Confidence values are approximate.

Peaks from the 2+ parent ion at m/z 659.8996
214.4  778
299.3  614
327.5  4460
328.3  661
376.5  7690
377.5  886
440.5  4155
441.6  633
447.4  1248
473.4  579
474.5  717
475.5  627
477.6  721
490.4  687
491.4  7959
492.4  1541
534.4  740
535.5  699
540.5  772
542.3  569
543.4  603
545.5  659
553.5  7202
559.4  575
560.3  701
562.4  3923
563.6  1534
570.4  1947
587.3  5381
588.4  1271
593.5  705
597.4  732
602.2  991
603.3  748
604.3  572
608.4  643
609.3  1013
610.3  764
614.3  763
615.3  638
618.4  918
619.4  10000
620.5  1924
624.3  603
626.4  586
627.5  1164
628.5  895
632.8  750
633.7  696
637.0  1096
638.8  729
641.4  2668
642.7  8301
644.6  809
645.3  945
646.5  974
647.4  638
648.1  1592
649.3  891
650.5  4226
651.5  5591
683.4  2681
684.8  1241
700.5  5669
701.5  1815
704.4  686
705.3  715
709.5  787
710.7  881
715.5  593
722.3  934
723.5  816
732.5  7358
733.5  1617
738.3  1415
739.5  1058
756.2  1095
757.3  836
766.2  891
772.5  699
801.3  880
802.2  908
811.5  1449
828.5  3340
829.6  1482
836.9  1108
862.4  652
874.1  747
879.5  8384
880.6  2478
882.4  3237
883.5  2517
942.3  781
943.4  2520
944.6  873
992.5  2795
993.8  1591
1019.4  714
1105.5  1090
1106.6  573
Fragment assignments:
y1 +K(tmt): 376.5
y2 +D: 491.4
y3 +Q: 619.4
y4 +L: 732.5
y5 +F: 879.5
y6 +L: 992.5
y7 +L: 1105.5
y7^2+: 553.5
b3 +NVL: 327.5
b5 +LF: 587.3
b6 +L: 700.5
b7 +Q: 828.5
b8 +D: 943.4
y2-H2O: 473.4
y4-NH3: 715.5
b5-NH3: 570.4
b6-NH3: 683.4
b7-NH3: 811.5
a3: 299.3
a5: 559.4
b4 or y5^2+: 440.5
precursor-H2O^2+: 650.5
y1 M+1: 377.5
y2 M+1: 492.4
b5 M+1: 588.4
y3 M+1: 620.5
b6 M+1: 701.5
y4 M+1: 733.5
b7 M+1: 829.6
y5 M+1: 880.6
b8 M+1: 944.6
y7 M+1: 1106.6
Top hit: NVLLFLQDK(tmt)
Confidence in the match: firm
PTMs: a TMT 6/10/11-plex tag on K9
Formula: C59[13C]4H104N13[15N]O16
Calculated mass: 1317.7859 Da
Mass error: -1.0 ppm
Intensity explained: 57%
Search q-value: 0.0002
Source protein: V-type proton ATPase subunit S1 (Atp6ap1, Q9R1Q9)
Organism: Mus musculus
Observed mass: 1317.785 Da

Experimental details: Organism: Mus musculus. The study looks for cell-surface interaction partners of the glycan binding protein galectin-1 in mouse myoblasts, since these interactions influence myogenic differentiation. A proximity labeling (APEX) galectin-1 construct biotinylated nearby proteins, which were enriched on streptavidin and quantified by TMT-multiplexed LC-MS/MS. Sample details: strain: C2C12; material: myoblast cells; treatment: APEX-galectin-1 proximity labeling; extract: streptavidin enrichment of biotinylated proteins. Peptides were produced with trypsin as the protease. Fragmentation by CID; spectra measured on Orbitrap Fusion. Fragment tolerance: 0.5 m/z.